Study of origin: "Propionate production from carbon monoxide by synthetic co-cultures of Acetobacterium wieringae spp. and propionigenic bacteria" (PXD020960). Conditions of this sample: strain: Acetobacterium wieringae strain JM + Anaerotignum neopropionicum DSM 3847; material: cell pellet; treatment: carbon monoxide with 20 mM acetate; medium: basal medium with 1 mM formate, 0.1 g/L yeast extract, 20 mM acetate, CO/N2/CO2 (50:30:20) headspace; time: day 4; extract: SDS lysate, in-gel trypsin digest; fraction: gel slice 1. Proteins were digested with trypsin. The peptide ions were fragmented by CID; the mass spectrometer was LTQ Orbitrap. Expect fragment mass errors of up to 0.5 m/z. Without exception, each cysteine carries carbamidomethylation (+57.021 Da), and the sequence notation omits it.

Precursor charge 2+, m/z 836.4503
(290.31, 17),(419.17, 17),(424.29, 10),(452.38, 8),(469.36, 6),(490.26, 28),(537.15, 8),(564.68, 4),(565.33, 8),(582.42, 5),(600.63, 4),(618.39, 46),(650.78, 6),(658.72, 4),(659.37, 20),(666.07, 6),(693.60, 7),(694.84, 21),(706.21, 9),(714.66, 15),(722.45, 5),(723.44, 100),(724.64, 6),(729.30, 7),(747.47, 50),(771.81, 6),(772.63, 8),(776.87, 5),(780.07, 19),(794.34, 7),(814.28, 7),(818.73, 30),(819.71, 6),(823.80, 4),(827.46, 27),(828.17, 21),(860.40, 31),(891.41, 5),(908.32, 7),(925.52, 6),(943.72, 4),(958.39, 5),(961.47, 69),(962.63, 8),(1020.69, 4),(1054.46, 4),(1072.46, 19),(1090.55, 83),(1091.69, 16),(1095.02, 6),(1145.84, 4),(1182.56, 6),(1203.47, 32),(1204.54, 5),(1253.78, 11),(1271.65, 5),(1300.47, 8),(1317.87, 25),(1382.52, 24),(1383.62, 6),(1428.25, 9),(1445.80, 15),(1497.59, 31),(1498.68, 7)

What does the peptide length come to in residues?
The peptide has 15 residues.

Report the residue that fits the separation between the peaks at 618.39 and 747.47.
A difference of 129.08 is observed; it matches glutamate (E), residue mass 129.04.

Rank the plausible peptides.
#1 LLGANLETIEKAEDR 99%

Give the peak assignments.
290.31: y2 +DR
419.17: y3 +E
490.26: y4 +A
618.39: y5 +K
747.47: y6 +E
860.40: y7 +I
961.47: y8 +T
1090.55: y9 +E
1203.47: y10 +L
1317.87: y11 +N
659.37: y11++
694.84: y12++ +A
1445.80: y13 +G
723.44: y13++
780.07: y14++ +L
469.36: b5
582.42: b6 +L
925.52: b9 +ETI
1054.46: b10 +E
1182.56: b11 +K
1253.78: b12 +A
1497.59: b14 +ED
729.30: y6-H2O
1072.46: y9-H2O
714.66: y13-H2O++
452.38: b5-NH3
565.33: b6-NH3
693.60: b7-H2O
794.34: b8-H2O
827.46: parent-H2O++
962.63: y8 iso1
1091.69: y9 iso1
1204.54: y10 iso1
1498.68: b14 iso1